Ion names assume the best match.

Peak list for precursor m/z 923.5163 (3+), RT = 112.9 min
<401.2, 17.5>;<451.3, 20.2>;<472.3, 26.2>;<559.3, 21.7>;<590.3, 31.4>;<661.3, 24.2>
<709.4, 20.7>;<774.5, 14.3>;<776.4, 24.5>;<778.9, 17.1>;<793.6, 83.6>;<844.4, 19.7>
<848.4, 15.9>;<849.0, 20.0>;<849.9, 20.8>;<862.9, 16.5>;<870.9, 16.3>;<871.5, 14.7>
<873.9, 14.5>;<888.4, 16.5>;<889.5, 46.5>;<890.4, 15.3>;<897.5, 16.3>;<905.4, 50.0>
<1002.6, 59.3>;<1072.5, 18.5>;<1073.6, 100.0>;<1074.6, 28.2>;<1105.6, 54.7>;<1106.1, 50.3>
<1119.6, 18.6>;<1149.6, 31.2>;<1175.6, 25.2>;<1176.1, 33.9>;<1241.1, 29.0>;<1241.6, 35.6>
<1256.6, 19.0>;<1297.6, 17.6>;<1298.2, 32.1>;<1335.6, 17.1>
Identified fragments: 1073.6 = b8, 1002.6 = b7, 1105.6 = b18²⁺, 889.5 = b6, 1241.6 = b21²⁺, 1149.6 = b19²⁺, 1074.6 = b8 iso1, 472.3 = y4, 1175.6 = b20-H2O²⁺, 776.4 = b5, 559.3 = y5, 849.0 = y15²⁺, 1297.6 = b22²⁺, 401.2 = y3, 890.4 = b6 iso1, 871.5 = b6-H2O
Candidates, best first:
1) [TMTpro]-EAEAALLAPLGEQELEQLSALLR	90%
Modifications: a TMTpro tag on the N-terminus | Elemental formula: C116[13C]7H207N29[15N]2O40 | Calculated mass: 2767.5292 Da | Intensity explained: 47% | Bond coverage: 9 of 22 | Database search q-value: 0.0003 | Species: Streptomyces formicae | Observed mass: 2767.527 Da

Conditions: This sample is of Streptomyces formicae origin. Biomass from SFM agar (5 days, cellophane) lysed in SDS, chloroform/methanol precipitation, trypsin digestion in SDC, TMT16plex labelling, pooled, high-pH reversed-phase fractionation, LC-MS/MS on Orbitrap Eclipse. Sample details: material: whole-cell biomass; medium: SFM agar; time: 5 days growth. Protease for the digest: trypsin. Fragmentation: CID; instrument: Orbitrap Eclipse. Low-resolution MS/MS; allow 0.5 m/z on fragment masses.